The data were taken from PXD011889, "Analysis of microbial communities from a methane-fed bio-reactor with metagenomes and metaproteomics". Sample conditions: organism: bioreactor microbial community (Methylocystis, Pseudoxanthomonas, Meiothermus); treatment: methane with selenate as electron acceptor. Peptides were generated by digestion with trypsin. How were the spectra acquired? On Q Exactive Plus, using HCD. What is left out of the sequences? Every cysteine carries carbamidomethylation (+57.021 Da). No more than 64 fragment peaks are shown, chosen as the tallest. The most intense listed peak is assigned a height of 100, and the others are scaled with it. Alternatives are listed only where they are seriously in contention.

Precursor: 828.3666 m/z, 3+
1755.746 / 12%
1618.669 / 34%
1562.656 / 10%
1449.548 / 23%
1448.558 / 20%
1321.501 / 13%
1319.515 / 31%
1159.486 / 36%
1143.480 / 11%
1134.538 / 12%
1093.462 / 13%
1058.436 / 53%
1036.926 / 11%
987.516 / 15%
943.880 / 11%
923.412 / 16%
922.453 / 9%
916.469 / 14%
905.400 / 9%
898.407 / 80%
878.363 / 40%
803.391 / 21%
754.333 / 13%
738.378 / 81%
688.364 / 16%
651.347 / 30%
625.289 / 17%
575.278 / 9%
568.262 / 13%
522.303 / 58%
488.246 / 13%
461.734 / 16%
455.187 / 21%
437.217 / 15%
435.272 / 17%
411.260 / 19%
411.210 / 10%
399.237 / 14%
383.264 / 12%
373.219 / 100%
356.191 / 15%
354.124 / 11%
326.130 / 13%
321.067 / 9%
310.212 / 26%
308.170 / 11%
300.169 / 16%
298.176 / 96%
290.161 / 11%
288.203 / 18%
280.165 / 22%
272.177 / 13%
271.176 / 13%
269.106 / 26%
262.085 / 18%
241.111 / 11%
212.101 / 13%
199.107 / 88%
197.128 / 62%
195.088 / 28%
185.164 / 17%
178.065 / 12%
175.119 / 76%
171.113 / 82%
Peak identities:
298.176	b3
199.107	b2
171.113	a2
738.378	y6
898.407	y7
175.119	y1
197.128	PV internal
522.303	y4
1058.436	y8
878.363	y14^2
1159.486	y9
1618.669	y13
1319.515	y10
651.347	y5
195.088	HG internal
310.212	PVI internal
269.106	MH internal
280.165	b3-H2O
455.187	WMH internal
1448.558	y11
411.260	b4
262.085	CT internal
288.203	y2
435.272	y3
300.169	IW internal
461.734	b8^2
437.217	HGLE internal
399.237	VIW internal
1093.462	y17^2
326.130	MHG internal
272.177	IW-CO internal
271.176	y2-NH3
383.264	a4
308.170	HGL internal
241.111	MH-CO internal
1036.926	y16^2
943.880	y15^2
321.067	CC internal
922.453	b8
Shortlist: {"TPVIWMHGLECTCCSESFIR": 0.99}
Chemical formula: C106H163N29O32S4
Monoisotopic mass: 2482.0902 Da
Mass error: -4.9 ppm
Intensity explained: 75%
Protein match: Uptake hydrogenase small subunit (EHO51_17475, A0A3G8MA28)
Protein positions: 52-71
Observed mass: 2482.078 Da
Residues the ladder does not order: T1-P2